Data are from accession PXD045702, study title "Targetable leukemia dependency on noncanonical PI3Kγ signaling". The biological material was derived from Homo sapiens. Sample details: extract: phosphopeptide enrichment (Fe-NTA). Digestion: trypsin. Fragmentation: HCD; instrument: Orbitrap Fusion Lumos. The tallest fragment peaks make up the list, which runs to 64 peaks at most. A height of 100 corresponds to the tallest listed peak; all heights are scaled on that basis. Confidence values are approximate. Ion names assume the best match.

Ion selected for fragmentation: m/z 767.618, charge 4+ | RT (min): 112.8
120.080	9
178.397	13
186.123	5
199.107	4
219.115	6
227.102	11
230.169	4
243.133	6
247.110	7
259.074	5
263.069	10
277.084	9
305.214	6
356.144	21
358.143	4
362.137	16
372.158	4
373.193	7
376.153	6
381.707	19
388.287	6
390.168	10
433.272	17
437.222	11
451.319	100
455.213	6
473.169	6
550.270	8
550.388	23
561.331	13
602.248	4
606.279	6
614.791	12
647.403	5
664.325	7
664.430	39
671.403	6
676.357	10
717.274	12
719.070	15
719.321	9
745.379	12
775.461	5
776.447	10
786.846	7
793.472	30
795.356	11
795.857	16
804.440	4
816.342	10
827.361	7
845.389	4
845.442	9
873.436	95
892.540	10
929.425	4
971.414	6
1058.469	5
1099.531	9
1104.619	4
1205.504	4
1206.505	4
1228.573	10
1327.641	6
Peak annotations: 451.32 = y1, 550.39 = y2, 664.43 = y3, 793.47 = y4, 892.54 = y5, 433.27 = b1, 561.33 = b2, 676.36 = b3, 971.41 = b5, 647.40 = y3-NH3, 775.46 = y4-H2O, 776.45 = y4-NH3, 1104.62 = y7-CH4SO, 745.38 = b4-H3PO4, 873.44 = b5-H3PO4, 1099.53 = b7-H3PO4, 1228.57 = b8-H3PO4, 1327.64 = b9-H3PO4, 199.11 = int. PE-CO, 219.12 = int. VM(ox)-CO, 227.10 = int. PE, 243.13 = int. LE, 247.11 = int. VM(ox), 259.07 = int. EM(ox)-H2O, 263.07 = int. M(ox)D, 277.08 = int. EM(ox), 356.14 = int. PEE, 358.14 = int. EVM(ox)-H2O, 362.14 = int. VM(ox)D, 372.16 = int. LEM(ox)-H2O, 376.15 = int. EVM(ox), 390.17 = int. LEM(ox), 455.21 = int. PEEV, 602.25 = int. PEEVM(ox), 717.27 = int. PEEVM(ox)D, 305.21 = whole tag
Top hit: (tmtpro)-QQDS(ph)QPEEVM(ox)DVLEM(ox)VENVK(tmtpro) (0.99)
Modified residues: a TMTpro tag on the N-terminus, phosphorylation on S4, oxidation on M10, oxidation on M15 and a TMTpro tag on K20
Molecular formula: C113[13C]14H210N27[15N]4O49PS2
Calculated mass: 3066.4424 Da
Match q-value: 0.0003
Protein match: Pinin (PNN, Q9H307)
Order taken from the database: S4-Q5, P6-M15